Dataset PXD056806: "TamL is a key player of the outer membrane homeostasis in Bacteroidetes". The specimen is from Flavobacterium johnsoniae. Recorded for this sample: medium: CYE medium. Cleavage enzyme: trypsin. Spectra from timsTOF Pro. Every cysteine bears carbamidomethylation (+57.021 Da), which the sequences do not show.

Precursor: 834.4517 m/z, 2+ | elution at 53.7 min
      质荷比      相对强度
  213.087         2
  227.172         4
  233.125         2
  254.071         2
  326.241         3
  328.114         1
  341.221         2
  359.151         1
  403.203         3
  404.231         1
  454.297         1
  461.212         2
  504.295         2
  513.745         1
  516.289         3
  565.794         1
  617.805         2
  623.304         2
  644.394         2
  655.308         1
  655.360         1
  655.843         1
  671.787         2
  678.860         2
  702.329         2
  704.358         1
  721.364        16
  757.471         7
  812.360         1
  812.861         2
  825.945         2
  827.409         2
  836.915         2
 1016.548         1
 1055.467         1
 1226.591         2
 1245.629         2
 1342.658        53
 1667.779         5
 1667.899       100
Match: LIVPDDEEIKINNR (confidence 99%)
Calculated mass: 1666.8890 Da; Matched intensity: 83%; Bonds covered: 8 of 13; From protein: Ribosomal RNA small subunit methyltransferase H (rsmH, A5FIX6); Residues: 277-290; Organism: Flavobacterium johnsoniae; Order not fixed by the main ion series: D6-E8, N12-R14
Peaks accounted for:
403.203	y3
516.289	y4
644.394	y5
757.471	y6
565.794	y9^2+
1245.629	y10
623.304	y10^2+
1342.658	y11
721.364	y12^2+
227.172	b2
326.241	b3
825.945	p-NH3^2+
1667.899	p
213.087	int. PD
328.114	int. PDD